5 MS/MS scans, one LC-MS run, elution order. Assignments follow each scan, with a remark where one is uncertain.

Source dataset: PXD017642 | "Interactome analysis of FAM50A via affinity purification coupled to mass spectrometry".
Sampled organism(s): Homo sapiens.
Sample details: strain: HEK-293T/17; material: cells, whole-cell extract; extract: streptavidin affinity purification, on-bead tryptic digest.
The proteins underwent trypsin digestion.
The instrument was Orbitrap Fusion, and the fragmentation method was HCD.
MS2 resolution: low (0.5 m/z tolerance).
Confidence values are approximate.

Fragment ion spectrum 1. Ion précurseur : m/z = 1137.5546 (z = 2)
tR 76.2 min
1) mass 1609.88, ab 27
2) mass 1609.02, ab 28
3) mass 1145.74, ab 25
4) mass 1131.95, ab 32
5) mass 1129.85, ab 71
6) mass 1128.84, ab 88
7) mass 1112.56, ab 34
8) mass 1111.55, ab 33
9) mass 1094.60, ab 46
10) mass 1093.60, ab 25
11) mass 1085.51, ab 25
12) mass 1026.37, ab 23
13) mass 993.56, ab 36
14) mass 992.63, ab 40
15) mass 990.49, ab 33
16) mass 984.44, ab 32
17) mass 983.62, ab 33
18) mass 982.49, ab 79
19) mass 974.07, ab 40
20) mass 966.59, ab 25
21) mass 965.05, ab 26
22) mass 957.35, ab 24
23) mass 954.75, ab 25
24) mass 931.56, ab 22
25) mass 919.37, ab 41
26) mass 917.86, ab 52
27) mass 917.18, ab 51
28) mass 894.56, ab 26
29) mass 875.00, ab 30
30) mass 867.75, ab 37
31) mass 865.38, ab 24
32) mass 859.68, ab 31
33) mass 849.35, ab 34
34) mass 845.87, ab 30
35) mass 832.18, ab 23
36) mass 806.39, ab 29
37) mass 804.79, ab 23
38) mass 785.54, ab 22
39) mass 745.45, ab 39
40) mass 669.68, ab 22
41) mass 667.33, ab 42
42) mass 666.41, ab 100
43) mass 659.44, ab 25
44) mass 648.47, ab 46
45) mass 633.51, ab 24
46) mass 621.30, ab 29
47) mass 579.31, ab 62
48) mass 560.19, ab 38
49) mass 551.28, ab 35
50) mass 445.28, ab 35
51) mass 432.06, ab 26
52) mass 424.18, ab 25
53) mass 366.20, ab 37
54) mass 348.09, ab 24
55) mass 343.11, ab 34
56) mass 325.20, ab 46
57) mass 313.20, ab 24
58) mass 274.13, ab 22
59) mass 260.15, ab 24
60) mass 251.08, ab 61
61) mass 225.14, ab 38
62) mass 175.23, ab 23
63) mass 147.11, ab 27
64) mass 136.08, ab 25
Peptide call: ALSAVHSPTFCQLACGQDGQLK [0.90]
Organism: Homo sapiens
Peak assignments:
1) mass 1609.88, ab 27, label y15 M+1
2) mass 1609.02, ab 28, label y15
3) mass 1145.74, ab 25, label unassigned
4) mass 1131.95, ab 32, label unassigned
5) mass 1129.85, ab 71, label unassigned
6) mass 1128.84, ab 88, label p-H2O++
7) mass 1112.56, ab 34, label unassigned
8) mass 1111.55, ab 33, label unassigned
9) mass 1094.60, ab 46, label unassigned
10) mass 1093.60, ab 25, label unassigned
11) mass 1085.51, ab 25, label unassigned
12) mass 1026.37, ab 23, label unassigned
13) mass 993.56, ab 36, label unassigned
14) mass 992.63, ab 40, label unassigned
15) mass 990.49, ab 33, label unassigned
16) mass 984.44, ab 32, label unassigned
17) mass 983.62, ab 33, label unassigned
18) mass 982.49, ab 79, label unassigned
19) mass 974.07, ab 40, label unassigned
20) mass 966.59, ab 25, label y18++
21) mass 965.05, ab 26, label unassigned
22) mass 957.35, ab 24, label unassigned
23) mass 954.75, ab 25, label unassigned
24) mass 931.56, ab 22, label unassigned
25) mass 919.37, ab 41, label y9
26) mass 917.86, ab 52, label unassigned
27) mass 917.18, ab 51, label y17++
28) mass 894.56, ab 26, label unassigned
29) mass 875.00, ab 30, label unassigned
30) mass 867.75, ab 37, label unassigned
31) mass 865.38, ab 24, label unassigned
32) mass 859.68, ab 31, label unassigned
33) mass 849.35, ab 34, label unassigned
34) mass 845.87, ab 30, label unassigned
35) mass 832.18, ab 23, label unassigned
36) mass 806.39, ab 29, label unassigned
37) mass 804.79, ab 23, label y15++
38) mass 785.54, ab 22, label unassigned
39) mass 745.45, ab 39, label y7
40) mass 669.68, ab 22, label unassigned
41) mass 667.33, ab 42, label b7 M+1
42) mass 666.41, ab 100, label b7
43) mass 659.44, ab 25, label unassigned
44) mass 648.47, ab 46, label b7-H2O
45) mass 633.51, ab 24, label unassigned
46) mass 621.30, ab 29, label unassigned
47) mass 579.31, ab 62, label b6
48) mass 560.19, ab 38, label y5
49) mass 551.28, ab 35, label a6
50) mass 445.28, ab 35, label y4
51) mass 432.06, ab 26, label unassigned
52) mass 424.18, ab 25, label b5-H2O
53) mass 366.20, ab 37, label unassigned
54) mass 348.09, ab 24, label unassigned
55) mass 343.11, ab 34, label b4
56) mass 325.20, ab 46, label b4-H2O
57) mass 313.20, ab 24, label unassigned
58) mass 274.13, ab 22, label unassigned
59) mass 260.15, ab 24, label y2
60) mass 251.08, ab 61, label unassigned
61) mass 225.14, ab 38, label unassigned
62) mass 175.23, ab 23, label unassigned
63) mass 147.11, ab 27, label y1
64) mass 136.08, ab 25, label unassigned

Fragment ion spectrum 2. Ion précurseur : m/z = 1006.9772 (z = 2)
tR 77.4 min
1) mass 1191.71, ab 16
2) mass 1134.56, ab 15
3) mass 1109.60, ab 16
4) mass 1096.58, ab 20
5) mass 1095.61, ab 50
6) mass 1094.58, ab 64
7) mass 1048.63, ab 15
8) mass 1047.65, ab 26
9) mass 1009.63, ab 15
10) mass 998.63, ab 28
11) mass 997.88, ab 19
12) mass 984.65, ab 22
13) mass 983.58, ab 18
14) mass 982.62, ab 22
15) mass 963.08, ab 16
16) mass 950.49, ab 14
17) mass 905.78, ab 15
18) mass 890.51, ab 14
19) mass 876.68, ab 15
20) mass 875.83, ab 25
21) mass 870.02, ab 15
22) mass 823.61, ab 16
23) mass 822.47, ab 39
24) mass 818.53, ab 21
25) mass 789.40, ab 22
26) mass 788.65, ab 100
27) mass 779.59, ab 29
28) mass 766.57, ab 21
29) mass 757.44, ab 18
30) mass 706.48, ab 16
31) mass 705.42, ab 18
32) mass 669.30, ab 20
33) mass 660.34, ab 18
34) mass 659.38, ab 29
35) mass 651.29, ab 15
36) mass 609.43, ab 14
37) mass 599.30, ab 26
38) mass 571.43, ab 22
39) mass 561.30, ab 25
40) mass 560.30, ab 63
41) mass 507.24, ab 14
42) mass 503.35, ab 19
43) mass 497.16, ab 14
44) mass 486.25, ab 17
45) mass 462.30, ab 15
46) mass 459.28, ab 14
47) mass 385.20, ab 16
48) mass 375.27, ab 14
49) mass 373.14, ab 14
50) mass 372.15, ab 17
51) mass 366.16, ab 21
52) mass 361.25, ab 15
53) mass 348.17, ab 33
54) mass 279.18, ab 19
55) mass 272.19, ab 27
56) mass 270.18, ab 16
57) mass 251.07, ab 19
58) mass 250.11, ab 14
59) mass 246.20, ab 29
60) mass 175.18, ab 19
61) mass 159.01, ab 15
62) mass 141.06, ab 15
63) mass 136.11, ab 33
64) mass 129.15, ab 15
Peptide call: KEDLISAFGTDDQTEICK [0.90]
Organism: Homo sapiens
Peak assignments:
1) mass 1191.71, ab 16, label unassigned
2) mass 1134.56, ab 15, label unassigned
3) mass 1109.60, ab 16, label y10
4) mass 1096.58, ab 20, label unassigned
5) mass 1095.61, ab 50, label unassigned
6) mass 1094.58, ab 64, label unassigned
7) mass 1048.63, ab 15, label unassigned
8) mass 1047.65, ab 26, label unassigned
9) mass 1009.63, ab 15, label unassigned
10) mass 998.63, ab 28, label unassigned
11) mass 997.88, ab 19, label p-H2O++
12) mass 984.65, ab 22, label unassigned
13) mass 983.58, ab 18, label unassigned
14) mass 982.62, ab 22, label unassigned
15) mass 963.08, ab 16, label unassigned
16) mass 950.49, ab 14, label unassigned
17) mass 905.78, ab 15, label unassigned
18) mass 890.51, ab 14, label unassigned
19) mass 876.68, ab 15, label unassigned
20) mass 875.83, ab 25, label unassigned
21) mass 870.02, ab 15, label unassigned
22) mass 823.61, ab 16, label unassigned
23) mass 822.47, ab 39, label unassigned
24) mass 818.53, ab 21, label unassigned
25) mass 789.40, ab 22, label unassigned
26) mass 788.65, ab 100, label unassigned
27) mass 779.59, ab 29, label unassigned
28) mass 766.57, ab 21, label unassigned
29) mass 757.44, ab 18, label b7
30) mass 706.48, ab 16, label unassigned
31) mass 705.42, ab 18, label unassigned
32) mass 669.30, ab 20, label b6-NH3
33) mass 660.34, ab 18, label unassigned
34) mass 659.38, ab 29, label unassigned
35) mass 651.29, ab 15, label unassigned
36) mass 609.43, ab 14, label unassigned
37) mass 599.30, ab 26, label b5
38) mass 571.43, ab 22, label a5
39) mass 561.30, ab 25, label unassigned
40) mass 560.30, ab 63, label unassigned
41) mass 507.24, ab 14, label unassigned
42) mass 503.35, ab 19, label unassigned
43) mass 497.16, ab 14, label unassigned
44) mass 486.25, ab 17, label b4
45) mass 462.30, ab 15, label unassigned
46) mass 459.28, ab 14, label unassigned
47) mass 385.20, ab 16, label unassigned
48) mass 375.27, ab 14, label unassigned
49) mass 373.14, ab 14, label unassigned
50) mass 372.15, ab 17, label unassigned
51) mass 366.16, ab 21, label unassigned
52) mass 361.25, ab 15, label unassigned
53) mass 348.17, ab 33, label unassigned
54) mass 279.18, ab 19, label unassigned
55) mass 272.19, ab 27, label unassigned
56) mass 270.18, ab 16, label unassigned
57) mass 251.07, ab 19, label unassigned
58) mass 250.11, ab 14, label y2
59) mass 246.20, ab 29, label unassigned
60) mass 175.18, ab 19, label unassigned
61) mass 159.01, ab 15, label unassigned
62) mass 141.06, ab 15, label unassigned
63) mass 136.11, ab 33, label unassigned
64) mass 129.15, ab 15, label y1-H2O

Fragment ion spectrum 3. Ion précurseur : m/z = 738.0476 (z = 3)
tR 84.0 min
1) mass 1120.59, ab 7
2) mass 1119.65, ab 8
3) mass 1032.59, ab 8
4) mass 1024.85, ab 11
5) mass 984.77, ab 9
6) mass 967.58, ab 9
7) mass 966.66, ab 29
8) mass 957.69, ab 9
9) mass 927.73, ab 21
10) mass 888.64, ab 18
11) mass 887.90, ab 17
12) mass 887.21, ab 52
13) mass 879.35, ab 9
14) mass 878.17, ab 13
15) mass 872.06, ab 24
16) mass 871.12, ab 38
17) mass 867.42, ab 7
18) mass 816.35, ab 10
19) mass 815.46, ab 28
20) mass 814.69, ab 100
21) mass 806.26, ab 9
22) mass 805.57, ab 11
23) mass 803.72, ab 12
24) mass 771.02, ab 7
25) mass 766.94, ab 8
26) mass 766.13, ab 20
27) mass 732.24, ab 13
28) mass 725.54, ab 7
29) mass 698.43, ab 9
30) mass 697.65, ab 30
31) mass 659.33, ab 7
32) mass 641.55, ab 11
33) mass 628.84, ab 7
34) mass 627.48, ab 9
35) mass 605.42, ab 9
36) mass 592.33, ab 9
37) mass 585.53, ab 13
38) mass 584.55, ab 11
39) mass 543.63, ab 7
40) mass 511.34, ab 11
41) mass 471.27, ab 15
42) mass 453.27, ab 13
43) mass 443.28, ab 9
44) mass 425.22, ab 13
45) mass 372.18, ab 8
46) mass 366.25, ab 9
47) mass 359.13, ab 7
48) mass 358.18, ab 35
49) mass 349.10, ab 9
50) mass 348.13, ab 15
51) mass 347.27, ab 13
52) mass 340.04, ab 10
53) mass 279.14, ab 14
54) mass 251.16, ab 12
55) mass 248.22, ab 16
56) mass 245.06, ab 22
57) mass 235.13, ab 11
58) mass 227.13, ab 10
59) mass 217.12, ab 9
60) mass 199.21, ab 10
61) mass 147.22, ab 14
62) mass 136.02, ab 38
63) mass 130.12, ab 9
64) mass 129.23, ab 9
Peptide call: no peptide assigned

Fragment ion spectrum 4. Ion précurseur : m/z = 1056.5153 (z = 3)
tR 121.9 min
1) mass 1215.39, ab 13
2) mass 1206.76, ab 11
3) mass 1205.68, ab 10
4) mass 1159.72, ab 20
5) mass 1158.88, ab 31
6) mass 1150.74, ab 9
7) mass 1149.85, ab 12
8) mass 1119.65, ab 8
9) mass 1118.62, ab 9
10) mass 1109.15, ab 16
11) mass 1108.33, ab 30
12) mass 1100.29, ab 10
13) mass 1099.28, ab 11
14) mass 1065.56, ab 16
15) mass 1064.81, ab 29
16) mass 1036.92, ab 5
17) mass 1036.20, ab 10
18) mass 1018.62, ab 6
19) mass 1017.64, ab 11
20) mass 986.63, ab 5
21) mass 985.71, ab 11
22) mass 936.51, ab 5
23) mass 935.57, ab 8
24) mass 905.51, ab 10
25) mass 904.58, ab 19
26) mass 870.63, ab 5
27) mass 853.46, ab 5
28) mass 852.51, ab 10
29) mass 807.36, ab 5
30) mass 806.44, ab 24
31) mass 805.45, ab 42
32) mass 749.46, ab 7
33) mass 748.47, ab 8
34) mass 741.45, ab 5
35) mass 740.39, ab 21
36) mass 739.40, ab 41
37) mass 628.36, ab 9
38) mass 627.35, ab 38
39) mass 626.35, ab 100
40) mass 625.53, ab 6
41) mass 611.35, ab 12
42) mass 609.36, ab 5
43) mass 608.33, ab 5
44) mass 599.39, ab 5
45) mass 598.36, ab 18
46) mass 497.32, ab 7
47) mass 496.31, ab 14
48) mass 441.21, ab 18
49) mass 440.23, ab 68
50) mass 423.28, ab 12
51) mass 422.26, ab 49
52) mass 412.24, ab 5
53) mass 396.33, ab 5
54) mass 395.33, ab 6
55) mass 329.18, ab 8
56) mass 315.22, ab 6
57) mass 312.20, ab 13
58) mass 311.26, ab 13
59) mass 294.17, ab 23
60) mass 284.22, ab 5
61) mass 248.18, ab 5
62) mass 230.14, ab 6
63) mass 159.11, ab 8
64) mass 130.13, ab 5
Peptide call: no confident match

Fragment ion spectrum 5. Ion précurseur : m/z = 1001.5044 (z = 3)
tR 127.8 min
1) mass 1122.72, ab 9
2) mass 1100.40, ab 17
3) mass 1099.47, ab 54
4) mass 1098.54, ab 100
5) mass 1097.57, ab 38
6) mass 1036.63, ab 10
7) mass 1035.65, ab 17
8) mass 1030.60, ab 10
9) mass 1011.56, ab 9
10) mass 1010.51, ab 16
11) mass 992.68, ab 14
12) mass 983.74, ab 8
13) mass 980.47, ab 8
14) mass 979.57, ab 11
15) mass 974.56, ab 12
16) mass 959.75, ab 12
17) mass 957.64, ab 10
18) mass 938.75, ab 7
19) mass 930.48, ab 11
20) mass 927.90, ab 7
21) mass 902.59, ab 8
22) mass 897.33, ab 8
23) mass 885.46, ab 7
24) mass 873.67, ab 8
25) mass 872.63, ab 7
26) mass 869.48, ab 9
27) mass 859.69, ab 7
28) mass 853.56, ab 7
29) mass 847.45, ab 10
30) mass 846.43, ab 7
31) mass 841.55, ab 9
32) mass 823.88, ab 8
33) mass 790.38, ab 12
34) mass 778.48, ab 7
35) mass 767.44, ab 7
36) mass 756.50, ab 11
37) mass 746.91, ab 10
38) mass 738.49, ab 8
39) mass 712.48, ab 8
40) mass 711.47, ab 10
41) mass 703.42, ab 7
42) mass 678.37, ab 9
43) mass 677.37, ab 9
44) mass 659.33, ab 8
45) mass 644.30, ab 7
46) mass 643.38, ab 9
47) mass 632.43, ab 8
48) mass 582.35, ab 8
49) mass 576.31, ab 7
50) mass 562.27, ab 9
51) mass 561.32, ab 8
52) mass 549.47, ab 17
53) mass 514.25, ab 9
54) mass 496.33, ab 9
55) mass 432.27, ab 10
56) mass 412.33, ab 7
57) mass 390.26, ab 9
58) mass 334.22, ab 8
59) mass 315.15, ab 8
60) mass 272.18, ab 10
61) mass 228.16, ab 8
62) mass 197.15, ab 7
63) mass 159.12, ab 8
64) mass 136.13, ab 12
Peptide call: unassigned